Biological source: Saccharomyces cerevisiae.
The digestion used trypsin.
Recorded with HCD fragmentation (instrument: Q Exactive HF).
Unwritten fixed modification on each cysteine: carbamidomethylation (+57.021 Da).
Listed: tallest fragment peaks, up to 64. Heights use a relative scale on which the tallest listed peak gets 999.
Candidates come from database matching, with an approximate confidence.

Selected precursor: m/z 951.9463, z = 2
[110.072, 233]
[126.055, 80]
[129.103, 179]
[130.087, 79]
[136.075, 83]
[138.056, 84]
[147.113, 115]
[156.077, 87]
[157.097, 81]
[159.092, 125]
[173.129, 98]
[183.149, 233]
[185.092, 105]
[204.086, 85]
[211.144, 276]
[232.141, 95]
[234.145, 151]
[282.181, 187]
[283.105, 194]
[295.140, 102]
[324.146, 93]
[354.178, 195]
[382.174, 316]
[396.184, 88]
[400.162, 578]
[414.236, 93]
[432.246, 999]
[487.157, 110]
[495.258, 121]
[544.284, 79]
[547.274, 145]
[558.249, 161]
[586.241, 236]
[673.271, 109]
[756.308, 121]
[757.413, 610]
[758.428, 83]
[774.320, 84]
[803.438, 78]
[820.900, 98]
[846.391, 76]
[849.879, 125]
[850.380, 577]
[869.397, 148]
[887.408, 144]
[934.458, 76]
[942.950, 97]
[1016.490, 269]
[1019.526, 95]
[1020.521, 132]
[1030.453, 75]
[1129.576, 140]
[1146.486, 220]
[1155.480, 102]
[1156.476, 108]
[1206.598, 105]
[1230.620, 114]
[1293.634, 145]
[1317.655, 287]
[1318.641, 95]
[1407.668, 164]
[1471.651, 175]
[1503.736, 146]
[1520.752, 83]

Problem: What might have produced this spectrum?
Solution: FDHWSTLGSDPLDPTSK
Confidence: 99%
Next best: none in contention

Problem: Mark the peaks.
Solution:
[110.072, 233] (imm(H))
[126.055, 80] (none)
[129.103, 179] (y1-H2O)
[130.087, 79] (y1-NH3)
[136.075, 83] (none)
[138.056, 84] (none)
[147.113, 115] (y1)
[156.077, 87] (none)
[157.097, 81] (none)
[159.092, 125] (imm(W))
[173.129, 98] (none)
[183.149, 233] (int. PL-CO)
[185.092, 105] (none)
[204.086, 85] (none)
[211.144, 276] (int. PL)
[232.141, 95] (none)
[234.145, 151] (y2)
[282.181, 187] (none)
[283.105, 194] (none)
[295.140, 102] (none)
[324.146, 93] (int. HW)
[354.178, 195] (none)
[382.174, 316] (none)
[396.184, 88] (none)
[400.162, 578] (b3)
[414.236, 93] (y4-H2O)
[432.246, 999] (y4)
[487.157, 110] (none)
[495.258, 121] (none)
[544.284, 79] (none)
[547.274, 145] (y5)
[558.249, 161] (a4)
[586.241, 236] (b4)
[673.271, 109] (b5)
[756.308, 121] (b6-H2O)
[757.413, 610] (y7)
[758.428, 83] (none)
[774.320, 84] (b6)
[803.438, 78] (none)
[820.900, 98] (y15²⁺)
[846.391, 76] (none)
[849.879, 125] (none)
[850.380, 577] (none)
[869.397, 148] (b7-H2O)
[887.408, 144] (b7)
[934.458, 76] (none)
[942.950, 97] (p-H2O²⁺)
[1016.490, 269] (y10)
[1019.526, 95] (none)
[1020.521, 132] (none)
[1030.453, 75] (none)
[1129.576, 140] (y11)
[1146.486, 220] (b10)
[1155.480, 102] (none)
[1156.476, 108] (none)
[1206.598, 105] (none)
[1230.620, 114] (y12)
[1293.634, 145] (none)
[1317.655, 287] (y13)
[1318.641, 95] (none)
[1407.668, 164] (none)
[1471.651, 175] (b13)
[1503.736, 146] (y14)
[1520.752, 83] (none)